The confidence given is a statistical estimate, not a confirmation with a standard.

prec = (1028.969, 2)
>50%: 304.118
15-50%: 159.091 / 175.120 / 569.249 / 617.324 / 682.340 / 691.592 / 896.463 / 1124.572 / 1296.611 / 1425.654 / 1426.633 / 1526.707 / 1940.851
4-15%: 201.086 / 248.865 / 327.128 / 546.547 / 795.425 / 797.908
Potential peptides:
- AEGSWTEGDEVTLIC[+57.0215]YAR	0.99
Modified residues: carbamidomethylation on C15 | Chemical formula: C88H133N23O32S | Theoretical neutral mass: 2055.9208 Da | Cleavages seen: 10 of 17 | Source protein: Basal cell adhesion molecule (BCAM, Q9MZ08) | Taxon: Bos taurus
Interpreted peaks:
159.091  imm(W)
175.120  y1
201.086  b2
327.128  b4-H2O
569.249  y4
682.340  y5
795.425  y6
896.463  y7
1124.572  y9
1296.611  y11
1425.654  y12
1526.707  y13

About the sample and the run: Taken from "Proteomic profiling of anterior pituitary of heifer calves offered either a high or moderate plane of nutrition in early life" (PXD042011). Biological source: Bos taurus. Experimental condition: material: anterior pituitary; time: 21 weeks of age. Protease used: trypsin. Acquisition details: instrument Q Exactive HF, fragmentation HCD.